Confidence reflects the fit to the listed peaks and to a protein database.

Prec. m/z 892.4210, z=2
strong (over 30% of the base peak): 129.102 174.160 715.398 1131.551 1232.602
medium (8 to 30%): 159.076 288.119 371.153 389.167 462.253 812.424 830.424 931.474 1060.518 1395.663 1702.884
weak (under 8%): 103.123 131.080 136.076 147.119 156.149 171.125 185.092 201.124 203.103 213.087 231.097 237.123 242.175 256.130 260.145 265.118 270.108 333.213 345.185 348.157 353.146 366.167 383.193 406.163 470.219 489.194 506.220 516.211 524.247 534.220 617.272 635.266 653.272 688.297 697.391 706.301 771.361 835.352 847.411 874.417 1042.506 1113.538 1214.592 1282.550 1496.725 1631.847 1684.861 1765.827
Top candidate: TGETYTAETDPGVESVK
Reliability: highly likely, 90%
Mods: none
Formula: C75H118N18O32
Matched intensity: 73%
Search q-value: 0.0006
Order taken from the database: T1-G2, P11-V13, S15-K17
Matched peaks: {"y1-H2O": 129.10, "a2": 131.08, "Y immonium": 136.08, "b2": 159.08, "int. DP-CO": 185.09, "int. ET-CO": 203.10, "int. DP": 213.09, "int. ET": 231.10, "int. TY-CO": 237.12, "int. TY": 265.12, "b3-H2O": 270.11, "b3": 288.12, "y3": 333.21, "int. TYT-H2O": 348.16, "int. TYT": 366.17, "b4-H2O": 371.15, "int. PGVE": 383.19, "b4": 389.17, "y4": 462.25, "b5-H2O": 534.22, "b6-H2O": 635.27, "b6": 653.27, "y7-H2O": 697.39, "b7-H2O": 706.30, "y7": 715.40, "y8": 830.42, "b8-H2O": 835.35, "y9": 931.47, "y10-H2O": 1042.51, "y10": 1060.52, "y11-H2O": 1113.54, "y11": 1131.55, "y12-H2O": 1214.59, "y12": 1232.60, "y13": 1395.66, "y14": 1496.73}

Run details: The proteins underwent trypsin digestion.